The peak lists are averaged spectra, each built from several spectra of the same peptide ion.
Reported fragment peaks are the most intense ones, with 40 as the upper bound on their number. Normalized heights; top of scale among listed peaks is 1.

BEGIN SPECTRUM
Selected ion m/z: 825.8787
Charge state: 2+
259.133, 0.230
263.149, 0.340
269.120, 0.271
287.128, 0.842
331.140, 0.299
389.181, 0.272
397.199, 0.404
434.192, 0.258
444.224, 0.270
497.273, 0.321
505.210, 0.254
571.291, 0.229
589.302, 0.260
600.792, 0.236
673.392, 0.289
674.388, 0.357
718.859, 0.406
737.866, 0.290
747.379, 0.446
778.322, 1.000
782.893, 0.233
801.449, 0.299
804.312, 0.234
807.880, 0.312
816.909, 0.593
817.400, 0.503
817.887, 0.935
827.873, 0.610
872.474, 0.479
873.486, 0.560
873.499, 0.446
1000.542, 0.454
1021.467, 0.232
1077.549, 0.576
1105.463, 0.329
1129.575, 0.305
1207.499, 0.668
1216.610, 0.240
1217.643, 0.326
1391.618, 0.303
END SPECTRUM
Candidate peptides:
1) MQALSM[Oxidation]QAYDVYSK (good)
Modified residues: oxidation on M6 | Chemical formula: C71H111N17O24S2 | Calculated monoisotopic mass: 1649.7429 Da | Matched intensity: 12% | Cleavages seen: 4 of 13
Explained peaks: 397.199 (y(3) +YSK), 1207.499 (y(10)), 1391.618 (y(12) +AL), 331.140 (b(3) +MQA), 444.224 (b(4) +L)

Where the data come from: The biological material was derived from Zea mays. Acquired with CID fragmentation.